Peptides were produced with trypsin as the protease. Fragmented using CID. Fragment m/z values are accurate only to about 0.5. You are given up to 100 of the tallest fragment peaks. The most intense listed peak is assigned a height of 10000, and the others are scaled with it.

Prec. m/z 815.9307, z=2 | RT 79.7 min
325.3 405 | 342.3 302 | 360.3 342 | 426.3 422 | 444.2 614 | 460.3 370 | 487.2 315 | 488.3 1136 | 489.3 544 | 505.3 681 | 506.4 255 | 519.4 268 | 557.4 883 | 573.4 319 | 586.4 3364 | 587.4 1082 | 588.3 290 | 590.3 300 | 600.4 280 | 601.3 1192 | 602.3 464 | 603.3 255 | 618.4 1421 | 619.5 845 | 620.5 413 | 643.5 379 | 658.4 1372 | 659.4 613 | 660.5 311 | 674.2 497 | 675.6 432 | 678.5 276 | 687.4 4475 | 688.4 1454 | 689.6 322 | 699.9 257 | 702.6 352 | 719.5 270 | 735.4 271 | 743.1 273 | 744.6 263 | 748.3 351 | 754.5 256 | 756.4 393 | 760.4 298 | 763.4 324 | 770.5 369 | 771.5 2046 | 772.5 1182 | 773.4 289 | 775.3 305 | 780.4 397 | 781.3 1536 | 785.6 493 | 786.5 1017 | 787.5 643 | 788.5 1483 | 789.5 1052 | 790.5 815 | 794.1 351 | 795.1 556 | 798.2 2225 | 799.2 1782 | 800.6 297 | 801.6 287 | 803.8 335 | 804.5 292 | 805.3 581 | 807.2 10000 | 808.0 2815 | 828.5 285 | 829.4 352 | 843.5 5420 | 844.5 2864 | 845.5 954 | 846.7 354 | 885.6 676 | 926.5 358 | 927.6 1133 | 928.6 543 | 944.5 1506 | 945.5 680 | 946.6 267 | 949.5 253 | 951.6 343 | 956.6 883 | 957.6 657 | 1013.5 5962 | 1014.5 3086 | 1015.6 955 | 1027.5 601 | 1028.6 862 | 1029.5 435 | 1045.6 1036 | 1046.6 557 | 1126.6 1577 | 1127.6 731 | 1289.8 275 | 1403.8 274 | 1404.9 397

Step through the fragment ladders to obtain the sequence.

With a charge of 2+, the precursor at m/z 815.9307 amounts to 1629.847 Da as a neutral molecule.

y series, reading in from the C-terminus, initial value water plus a proton (19.018):
y? 360.3: +341.3 = residues not identified by this step
y? 489.3: +129.0 = E
y? 586.4: +97.1 = P
y? 687.4: +101.0 = T
y? 786.5: +99.1 = V
y? 843.5: +57.0 = G
y? 956.6: +113.1 = L/I
y? 1013.5: +56.9 = G
y? 1126.6: +113.1 = L/I
y? 1289.8: +163.2 = Y
y? 1403.8: +114.0 = N
MH+ - last y ion: 227.1 = possibly A + R, or K/Q + V, or L/I + N

b series, read from the N-terminus, beginning at a proton (1.007):
b? 505.3: +504.3 = residues not identified by this step
b? 618.4: +113.1 = L/I
b? 788.5: +170.1 = possibly A + V, or G + L/I
b? 944.5: +156.0 = possibly R, or G + V
b? 1045.6: +101.1 = T

Result: [gap 227.1]NYLGLGVTPE[gap 341.3], incomplete where a mass is shown. Leu and Ile weigh the same, so both are written L.

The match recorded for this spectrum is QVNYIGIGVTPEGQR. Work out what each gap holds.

- QV: calculated 227.127, observed 227.1
- GQR: calculated 341.181, observed 341.3
Total: 1629.847 Da calculated, 1629.847 Da from the precursor.

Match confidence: very high, 99%
Fragment matches: 360.3: y3 +GQR, 489.3: y4 +E, 586.4: y5 +P, 687.4: y6 +T, 786.5: y7 +V, 843.5: y8 +G, 956.6: y9 +I, 1013.5: y10 +G, 1126.6: y11 +I, 1289.8: y12 +Y, 1403.8: y13 +N, 505.3: b4, 618.4: b5 +I, 788.5: b7 +GI, 944.5: b9 +GV, 1045.6: b10 +T, 488.3: b4-NH3, 600.4: b5-H2O, 601.3: b5-NH3, 658.4: b6-NH3, 770.5: b7-H2O, 771.5: b7-NH3, 828.5: b8-NH3, 926.5: b9-H2O, 927.6: b9-NH3, 1027.5: b10-H2O, 1028.6: b10-NH3, 590.3: a5, 807.2: precursor-H2O 2+, 506.4: b4 iso1, 587.4: y5 iso1, 602.3: b5-NH3 iso1, 659.4: b6-NH3 iso1, 688.4: y6 iso1, 772.5: b7-NH3 iso1, 787.5: y7 iso1, 844.5: y8 iso1, 928.6: b9-NH3 iso1, 945.5: b9 iso1, 957.6: y9 iso1, 1014.5: y10 iso1, 1029.5: b10-NH3 iso1, 1046.6: b10 iso1, 1127.6: y11 iso1